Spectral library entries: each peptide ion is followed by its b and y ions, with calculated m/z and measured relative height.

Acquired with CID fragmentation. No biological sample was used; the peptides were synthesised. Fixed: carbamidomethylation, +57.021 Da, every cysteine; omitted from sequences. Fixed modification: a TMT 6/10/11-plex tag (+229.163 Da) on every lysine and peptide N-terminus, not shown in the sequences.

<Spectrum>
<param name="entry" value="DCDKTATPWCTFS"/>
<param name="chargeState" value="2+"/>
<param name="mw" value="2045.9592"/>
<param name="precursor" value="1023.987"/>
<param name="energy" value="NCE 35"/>
<masses>345.197 505.228 514.197 575.302 620.255 625.826 674.353 700.276 714.363 767.392 771.877 797.329 847.408 898.376 971.466 977.513 1070.461 1078.560 1149.597 1250.645 1347.698 1427.719 1533.777 1542.746 1702.777</masses>
<heights>14 4 7 9 65 27 20 2 1 40 2 43 52 68 83 15 2 12 33 100 1 39 12 2 8</heights>
<label>"b1" "b2" "y4" "b6^2" "b3" "b7^2" "b8^2" "y5" "y10^2" "b9^2" "y11^2" "y6" "b10^2" "y7" "b12^2" "b4" "y9" "b5" "b6" "b7" "b8" "y10" "b9" "y11" "y12"</label>
</Spectrum>

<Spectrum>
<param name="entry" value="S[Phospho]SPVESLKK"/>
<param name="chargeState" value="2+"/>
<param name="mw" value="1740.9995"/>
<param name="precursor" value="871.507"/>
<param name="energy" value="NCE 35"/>
<masses>376.276 397.169 467.328 484.201 581.253 629.910 673.426 680.322 683.873 733.534 809.364 846.618 933.650 1009.480 1062.692 1161.761 1258.813 1345.846 1366.738</masses>
<heights>58 21 3 16 6 18 100 9 72 52 63 29 82 3 18 6 92 63 22</heights>
<label>"y1" "b1" "y4^2" "b2" "b3" "y7^2" "y8^2" "b4" "b8^2" "y2" "b5" "y3" "y4" "b7" "y5" "y6" "y7" "y8" "b8"</label>
</Spectrum>

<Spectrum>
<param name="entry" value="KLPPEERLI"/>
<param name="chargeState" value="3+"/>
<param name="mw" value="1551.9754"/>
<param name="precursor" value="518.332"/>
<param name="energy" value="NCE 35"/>
<masses>245.186 294.218 350.760 378.716 399.286 401.287 427.243 447.812 483.785 530.330 576.855 587.428 654.906 659.372 700.512 711.448 756.425 853.478 966.562</masses>
<heights>2 49 100 7 16 16 39 1 2 52 45 16 2 4 68 2 25 63 8</heights>
<label>"y2" "b1^2" "b2^2" "y6^2" "b3^2" "y3" "y7^2" "b4^2" "y8^2" "y4" "b6^2" "b1" "b7^2" "y5" "b2" "b8^2" "y6" "y7" "y8"</label>
</Spectrum>

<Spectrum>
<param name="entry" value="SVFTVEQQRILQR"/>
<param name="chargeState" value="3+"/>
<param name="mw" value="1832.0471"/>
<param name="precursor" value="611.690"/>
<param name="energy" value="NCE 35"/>
<masses>175.119 303.178 317.202 343.227 407.256 416.271 471.286 529.346 535.807 563.339 585.341 635.865 652.862 664.387 709.404 758.933 763.455 765.946 813.505 829.975 892.498 941.564 1020.556 1148.615</masses>
<heights>5 5 8 2 2 26 57 18 4 18 6 9 32 33 41 19 27 49 1 100 31 1 5 2</heights>
<label>"y1" "y2" "b1" "y5^2" "y6^2" "b2" "y7^2" "y4" "y8^2" "b3" "y9^2" "y10^2" "b9^2" "b4" "b10^2" "y12^2" "b5" "b11^2" "y6" "b12^2" "b6" "y7" "b7" "b8"</label>
</Spectrum>

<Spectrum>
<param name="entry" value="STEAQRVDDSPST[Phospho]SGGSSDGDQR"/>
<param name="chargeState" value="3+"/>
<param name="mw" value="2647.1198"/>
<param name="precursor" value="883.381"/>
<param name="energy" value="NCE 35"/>
<masses>303.178 451.748 475.226 501.283 547.292 558.796 616.309 618.330 659.825 708.352 746.388 751.868 764.317 821.338 824.292 842.375 873.826 902.489 914.402 942.912 965.392 1029.944 1087.458 1115.946 1116.585 1146.406 1173.482 1231.612 1233.438 1237.511 1318.644 1330.491 1417.523 1532.550</masses>
<heights>20 2 13 2 4 28 100 5 9 2 2 2 3 5 2 5 1 1 1 2 12 9 17 23 12 1 33 4 2 2 1 2 8 3</heights>
<label>"y2" "b6^2" "y4" "b7^2" "b3" "b8^2" "b9^2" "b4" "b10^2" "b11^2" "b5" "b12^2" "y7" "y8" "y16^2" "b13^2" "y17^2" "b6" "b15^2" "b16^2" "y10" "b18^2" "b19^2" "y21^2" "b8" "y11" "b21^2" "b9" "y12" "b22^2" "b10" "y13" "y14" "y15"</label>
</Spectrum>

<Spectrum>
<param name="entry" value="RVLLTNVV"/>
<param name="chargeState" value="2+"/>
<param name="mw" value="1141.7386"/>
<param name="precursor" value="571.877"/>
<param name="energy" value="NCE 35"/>
<masses>217.155 356.258 386.271 406.781 463.803 485.340 513.337 598.424 711.508 812.556 926.598 1025.667</masses>
<heights>2 2 3 3 66 7 100 3 5 3 18 3</heights>
<label>"y2" "b4^2" "b1" "b5^2" "b6^2" "b2" "b7^2" "b3" "b4" "b5" "b6" "b7"</label>
</Spectrum>